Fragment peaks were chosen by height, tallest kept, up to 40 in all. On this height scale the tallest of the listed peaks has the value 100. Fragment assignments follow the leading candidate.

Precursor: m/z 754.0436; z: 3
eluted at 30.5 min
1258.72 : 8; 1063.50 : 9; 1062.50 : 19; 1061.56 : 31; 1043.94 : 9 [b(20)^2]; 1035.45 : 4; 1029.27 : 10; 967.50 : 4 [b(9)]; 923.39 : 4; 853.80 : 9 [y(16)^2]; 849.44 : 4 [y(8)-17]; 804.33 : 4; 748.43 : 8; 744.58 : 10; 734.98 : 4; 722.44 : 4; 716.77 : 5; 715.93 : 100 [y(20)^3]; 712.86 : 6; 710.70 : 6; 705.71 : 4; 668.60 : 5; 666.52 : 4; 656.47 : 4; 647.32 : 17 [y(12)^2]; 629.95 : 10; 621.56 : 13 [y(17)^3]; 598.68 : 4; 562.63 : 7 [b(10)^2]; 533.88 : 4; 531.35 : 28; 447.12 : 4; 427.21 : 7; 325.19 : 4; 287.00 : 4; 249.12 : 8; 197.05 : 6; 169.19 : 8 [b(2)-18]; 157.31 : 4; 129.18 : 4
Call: DAPDRVVVDRSPSSSSTTVER, 0.90
Modified residues: none; Calculated monoisotopic mass: 2259.1091 Da; Matched intensity: 42%; Bonds covered: 6 of 20; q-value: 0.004; Observed mass: 2259.109 Da; Residues the ladder does not order: A2-D4, V6-D9, S11-E20

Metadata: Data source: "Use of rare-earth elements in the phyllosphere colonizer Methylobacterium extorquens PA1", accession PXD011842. Material from Methylorubrum extorquens PA1 was analysed. Sample conditions: strain: PA1; material: bacterial cells. Digestion was done with trypsin. Spectra were acquired by HCD fragmentation; the instrument was Orbitrap Fusion. The fragment scans are low resolution (about ±0.5 m/z).